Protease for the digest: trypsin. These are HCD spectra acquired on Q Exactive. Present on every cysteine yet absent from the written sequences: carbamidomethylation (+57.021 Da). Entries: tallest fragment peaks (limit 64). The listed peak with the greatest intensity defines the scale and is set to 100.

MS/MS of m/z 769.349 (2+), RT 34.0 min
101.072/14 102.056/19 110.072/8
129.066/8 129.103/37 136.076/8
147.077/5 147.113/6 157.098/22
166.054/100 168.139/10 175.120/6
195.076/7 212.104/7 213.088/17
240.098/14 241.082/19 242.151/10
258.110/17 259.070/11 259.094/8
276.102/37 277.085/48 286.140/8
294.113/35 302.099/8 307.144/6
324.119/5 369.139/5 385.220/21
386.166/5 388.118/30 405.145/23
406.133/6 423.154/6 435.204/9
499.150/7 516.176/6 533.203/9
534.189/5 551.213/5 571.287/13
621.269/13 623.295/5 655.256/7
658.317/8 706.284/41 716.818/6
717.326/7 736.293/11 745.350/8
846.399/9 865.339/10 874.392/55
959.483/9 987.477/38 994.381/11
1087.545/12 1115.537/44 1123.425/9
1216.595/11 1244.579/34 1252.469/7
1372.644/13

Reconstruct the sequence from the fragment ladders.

The precursor at m/z 769.349 with charge 2+ has a neutral mass of 1536.683 Da.

y ions: C-terminus first, starting mass water plus a proton (19.018):
y1 166.054: +147.036 = M(+15.99)
y2 294.113: +128.059 = Q
y3 423.154: +129.041 = E
y4 551.213: +128.059 = Q
From: last y ion; to: whole peptide (MH+); difference: 986.48 = residues left unassigned

b ions: N-terminus first, starting mass one proton (1.007):
b? 385.220: +384.213 = residues left unassigned
b? 571.287: +186.067 = maybe W, or A + D, or E + G; order not shown
b? 658.317: +87.030 = S
b? 745.350: +87.033 = S
b? 874.392: +129.042 = E
b? 987.477: +113.085 = L/I
b? 1115.537: +128.060 = Q
b? 1244.579: +129.042 = E
b? 1372.644: +128.065 = Q
From the last b ion up to MH+ less water: 147.04 = M(+15.99)

Together the steps give <gap 384.213><gap 186.067>SSELQEQM[+15.9949], with each open stretch written as its mass. I and L are not distinguished.

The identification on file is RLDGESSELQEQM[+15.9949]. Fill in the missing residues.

Gap 384.213 -> RLD (384.212)
Gap 186.067 -> GE (186.064)
Its calculated mass is 1536.673 Da, and the precursor gives 1536.683.

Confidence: 99%
Peaks accounted for: 101.072 [Q immonium]; 102.056 [E immonium]; 166.054 [y(1)]; 240.098 [int QE-H2O]; 242.151 [int LQ]; 258.110 [int QE]; 276.102 [y(2)-H2O]; 277.085 [y(2)-NH3]; 286.140 [int LDG]; 294.113 [y(2)]; 302.099 [int DGE]; 385.220 [b(3)]; 386.166 [int QEQ]; 405.145 [y(3)-H2O]; 406.133 [y(3)-NH3]; 423.154 [y(3)]; 533.203 [y(4)-H2O]; 534.189 [y(4)-NH3]; 551.213 [y(4)]; 571.287 [b(5)]; 658.317 [b(6)]; 745.350 [b(7)]; 846.399 [a(8)]; 874.392 [b(8)]; 959.483 [a(9)]; 987.477 [b(9)]; 1087.545 [a(10)]; 1115.537 [b(10)]; 1244.579 [b(11)]; 1372.644 [b(12)]